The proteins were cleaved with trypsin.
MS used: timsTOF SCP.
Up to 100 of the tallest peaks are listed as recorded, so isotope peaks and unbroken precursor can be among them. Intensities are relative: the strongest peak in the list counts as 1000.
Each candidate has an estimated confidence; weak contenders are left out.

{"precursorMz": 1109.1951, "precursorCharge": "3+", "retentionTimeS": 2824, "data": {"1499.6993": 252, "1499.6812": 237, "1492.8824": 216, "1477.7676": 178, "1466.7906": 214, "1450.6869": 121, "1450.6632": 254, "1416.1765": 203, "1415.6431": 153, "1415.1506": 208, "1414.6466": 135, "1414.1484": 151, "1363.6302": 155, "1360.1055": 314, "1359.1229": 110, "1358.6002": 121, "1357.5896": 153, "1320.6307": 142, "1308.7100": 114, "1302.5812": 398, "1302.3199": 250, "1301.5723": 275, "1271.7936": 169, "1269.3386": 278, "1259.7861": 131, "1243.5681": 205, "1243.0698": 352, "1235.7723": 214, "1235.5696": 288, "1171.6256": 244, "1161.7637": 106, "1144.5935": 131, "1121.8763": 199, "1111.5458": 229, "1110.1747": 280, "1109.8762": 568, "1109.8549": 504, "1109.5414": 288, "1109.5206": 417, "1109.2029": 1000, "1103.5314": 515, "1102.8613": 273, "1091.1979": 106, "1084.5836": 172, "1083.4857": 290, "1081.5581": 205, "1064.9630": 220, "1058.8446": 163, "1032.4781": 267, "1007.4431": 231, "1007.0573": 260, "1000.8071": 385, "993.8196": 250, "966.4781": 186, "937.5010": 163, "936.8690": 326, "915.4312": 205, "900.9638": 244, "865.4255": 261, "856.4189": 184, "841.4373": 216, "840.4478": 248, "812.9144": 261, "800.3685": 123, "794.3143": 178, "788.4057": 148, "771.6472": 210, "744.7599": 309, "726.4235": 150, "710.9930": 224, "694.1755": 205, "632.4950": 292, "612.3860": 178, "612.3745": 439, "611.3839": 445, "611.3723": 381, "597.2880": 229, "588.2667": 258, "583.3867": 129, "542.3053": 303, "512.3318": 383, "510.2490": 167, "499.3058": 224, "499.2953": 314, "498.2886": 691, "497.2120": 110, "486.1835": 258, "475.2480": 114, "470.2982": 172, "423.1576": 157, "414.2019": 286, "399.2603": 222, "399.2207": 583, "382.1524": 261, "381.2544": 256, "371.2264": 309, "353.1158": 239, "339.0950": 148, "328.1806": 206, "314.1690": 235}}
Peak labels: -
Possible identities: unidentified